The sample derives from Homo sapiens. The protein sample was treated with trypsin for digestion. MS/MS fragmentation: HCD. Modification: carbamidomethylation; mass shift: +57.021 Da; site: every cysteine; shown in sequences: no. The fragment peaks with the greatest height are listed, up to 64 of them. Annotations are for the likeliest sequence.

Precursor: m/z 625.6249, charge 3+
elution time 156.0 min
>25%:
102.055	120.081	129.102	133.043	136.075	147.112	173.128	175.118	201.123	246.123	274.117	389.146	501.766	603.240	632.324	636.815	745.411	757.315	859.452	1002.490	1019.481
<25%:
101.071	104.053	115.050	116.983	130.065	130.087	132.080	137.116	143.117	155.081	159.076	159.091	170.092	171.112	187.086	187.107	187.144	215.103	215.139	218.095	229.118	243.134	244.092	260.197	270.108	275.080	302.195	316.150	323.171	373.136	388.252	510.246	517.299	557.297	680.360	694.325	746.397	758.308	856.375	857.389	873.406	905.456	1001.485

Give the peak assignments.
| m/z | ion |
|---|---|
| 101.071 | Imm-Q |
| 102.055 | Imm-E |
| 129.102 | y1-18 |
| 130.087 | y1-17 |
| 133.043 | Imm-C(cam) |
| 147.112 | y1 |
| 155.081 | internal PG |
| 159.091 | Imm-W |
| 187.107 | internal DV-28 |
| 201.123 | internal LD-28 |
| 215.103 | internal DV |
| 229.118 | internal LD |
| 246.123 | a2 |
| 260.197 | y2 |
| 270.108 | internal DPG |
| 274.117 | b2 |
| 275.080 | internal CN |
| 373.136 | internal DEQ |
| 388.252 | y3 |
| 389.146 | b3 |
| 510.246 | y8^2+ |
| 517.299 | y4 |
| 603.240 | b5 |
| 632.324 | y5 |
| 636.815 | y11^2+ |
| 694.325 | y12^2+ |
| 745.411 | y6 |
| 757.315 | b7 |
| 856.375 | b8 |
| 859.452 | y7 |
| 1001.485 | y8-18 |
| 1019.481 | y8 |

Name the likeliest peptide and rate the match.
SWDVDPGVCNLDEQLK (high, 99%)